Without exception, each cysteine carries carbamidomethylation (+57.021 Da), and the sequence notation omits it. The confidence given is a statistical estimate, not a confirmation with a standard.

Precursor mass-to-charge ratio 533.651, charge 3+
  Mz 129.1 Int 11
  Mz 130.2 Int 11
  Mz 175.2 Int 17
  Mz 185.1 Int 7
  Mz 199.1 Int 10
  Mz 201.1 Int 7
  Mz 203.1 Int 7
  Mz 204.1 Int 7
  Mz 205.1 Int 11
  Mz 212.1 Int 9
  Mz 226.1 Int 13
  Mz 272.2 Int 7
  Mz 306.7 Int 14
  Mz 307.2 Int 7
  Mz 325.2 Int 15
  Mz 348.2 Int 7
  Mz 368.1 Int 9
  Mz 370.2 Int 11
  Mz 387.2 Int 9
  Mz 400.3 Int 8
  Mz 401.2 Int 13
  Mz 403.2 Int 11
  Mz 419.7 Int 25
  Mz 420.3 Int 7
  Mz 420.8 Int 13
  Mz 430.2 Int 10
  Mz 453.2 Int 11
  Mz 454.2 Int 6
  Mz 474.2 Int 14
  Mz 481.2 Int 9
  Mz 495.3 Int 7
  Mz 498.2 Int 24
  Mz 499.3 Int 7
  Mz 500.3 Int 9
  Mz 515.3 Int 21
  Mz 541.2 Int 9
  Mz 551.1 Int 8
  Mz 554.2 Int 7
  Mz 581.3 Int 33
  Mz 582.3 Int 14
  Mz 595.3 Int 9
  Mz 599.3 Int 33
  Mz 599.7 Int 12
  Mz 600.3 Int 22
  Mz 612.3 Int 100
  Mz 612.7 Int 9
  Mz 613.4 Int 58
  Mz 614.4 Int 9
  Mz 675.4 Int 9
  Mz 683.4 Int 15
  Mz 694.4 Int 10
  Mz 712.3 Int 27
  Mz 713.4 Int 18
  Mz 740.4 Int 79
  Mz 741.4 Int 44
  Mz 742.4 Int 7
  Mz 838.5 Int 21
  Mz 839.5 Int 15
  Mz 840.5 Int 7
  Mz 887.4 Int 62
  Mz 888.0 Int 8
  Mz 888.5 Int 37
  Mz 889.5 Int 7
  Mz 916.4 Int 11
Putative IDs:
1) KAGLQTIFGAPNLLR: 99%
Modifications: none
Formula: C73H123N21O19
Explained intensity: 54%
Measured neutral mass: 1597.931 Da
Residues whose order the peaks leave open: K1-G3
Peaks accounted for:
m/z 129.1: b_3++
m/z 175.2: y_1
m/z 201.1: y_3++
m/z 306.7: y_5++
m/z 370.2: b_4
m/z 401.2: y_3
m/z 430.2: b_8++
m/z 481.2: b_5-NH3
m/z 498.2: b_5
m/z 499.3: b_5 isotope
m/z 515.3: y_4
m/z 551.1: y_10++
m/z 581.3: b_6-H2O
m/z 595.3: y_5-NH3
m/z 599.3: b_6
m/z 599.7: b_12++
m/z 612.3: y_5
m/z 683.4: y_6
m/z 694.4: b_7-H2O
m/z 712.3: b_7
m/z 740.4: y_7
m/z 741.4: y_7 isotope
m/z 887.4: y_8
m/z 916.4: b_9

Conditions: The sample was prepared from Trichodesmium erythraeum IMS101. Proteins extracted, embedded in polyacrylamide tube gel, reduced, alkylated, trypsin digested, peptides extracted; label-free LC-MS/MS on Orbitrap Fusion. Recorded for this sample: strain: IMS101. The protease used was trypsin. Acquired on Orbitrap Fusion. MS2 resolution: low (0.5 m/z tolerance).